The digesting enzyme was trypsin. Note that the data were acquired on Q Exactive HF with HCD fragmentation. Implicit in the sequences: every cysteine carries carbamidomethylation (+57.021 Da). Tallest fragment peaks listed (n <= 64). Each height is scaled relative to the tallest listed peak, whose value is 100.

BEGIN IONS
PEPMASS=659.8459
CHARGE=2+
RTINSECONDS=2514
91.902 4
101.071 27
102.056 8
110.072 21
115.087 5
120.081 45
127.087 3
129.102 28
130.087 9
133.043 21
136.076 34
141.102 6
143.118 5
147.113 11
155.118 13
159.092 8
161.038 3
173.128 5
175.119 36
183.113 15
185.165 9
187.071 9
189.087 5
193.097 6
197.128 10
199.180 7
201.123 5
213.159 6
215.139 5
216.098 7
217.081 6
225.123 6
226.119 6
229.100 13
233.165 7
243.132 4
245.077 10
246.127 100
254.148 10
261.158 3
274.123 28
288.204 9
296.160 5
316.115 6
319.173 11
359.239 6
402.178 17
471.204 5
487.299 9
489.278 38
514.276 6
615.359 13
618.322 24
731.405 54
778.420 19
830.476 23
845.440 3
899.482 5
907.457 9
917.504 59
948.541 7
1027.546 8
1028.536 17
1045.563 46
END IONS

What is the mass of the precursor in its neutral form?
With 1.00728 as the proton mass, (m/z − 1.00728) × 2 = 1317.677 Da.

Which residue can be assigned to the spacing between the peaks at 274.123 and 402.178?
It works out to 128.055, which fits glutamine (Q) (residue mass 128.059).

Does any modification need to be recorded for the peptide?
The answer is no.

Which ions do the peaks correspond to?
101.071 imm. Q, 102.056 imm. E, 133.043 a1+, 175.119 y1+, 185.165 int(VL-CO), 187.071 int(EG), 213.159 int(VL), 215.139 int(LE-CO), 216.098 int(QS), 225.123 int(LE-H2O), 243.132 int(LE), 246.127 a2+, 274.123 b2+, 319.173 y3+, 402.178 b3+, 471.204 b4-H2O+, 489.278 y5+, 514.276 y10-H2O++, 618.322 y6+, 731.405 y7+, 830.476 y8+, 917.504 y9+, 1027.546 y10-H2O+, 1028.536 y10-NH3+, 1045.563 y10+

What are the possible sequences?
- CLQSVLEGLGSR	99%